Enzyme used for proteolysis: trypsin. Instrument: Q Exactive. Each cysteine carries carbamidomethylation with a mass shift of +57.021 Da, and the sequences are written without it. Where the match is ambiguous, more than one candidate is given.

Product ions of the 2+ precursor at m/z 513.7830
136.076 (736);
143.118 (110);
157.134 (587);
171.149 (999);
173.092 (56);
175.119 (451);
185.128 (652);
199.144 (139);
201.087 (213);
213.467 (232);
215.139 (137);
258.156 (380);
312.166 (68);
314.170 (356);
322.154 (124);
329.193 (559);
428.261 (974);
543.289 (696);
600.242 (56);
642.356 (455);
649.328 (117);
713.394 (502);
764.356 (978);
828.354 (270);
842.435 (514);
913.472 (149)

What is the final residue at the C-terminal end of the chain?
Arginine, i.e. R.

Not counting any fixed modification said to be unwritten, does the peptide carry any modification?
No modifications to list.

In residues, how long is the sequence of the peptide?
Peptide length = 10 residues.

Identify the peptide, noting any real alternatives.
LAEAVDVPGR (99%)

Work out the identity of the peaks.
157.134 = a(2), 173.092 = internal-AE-CO, 175.119 = y(1), 185.128 = b(2), 201.087 = internal-AE, 312.166 = y(3)-NH3, 314.170 = b(3), 329.193 = y(3), 428.261 = y(4), 543.289 = y(5), 642.356 = y(6), 713.394 = y(7), 842.435 = y(8), 913.472 = y(9)

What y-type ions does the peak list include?
y1, y3, y4, y5, y6, y7, y8 and y9.

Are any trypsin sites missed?
Missed cleavages: none.

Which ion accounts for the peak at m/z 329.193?
For m/z 329.193, the assignment is y(3): the last 3 residues (PGR), charge 1+.

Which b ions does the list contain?
b2 and b3.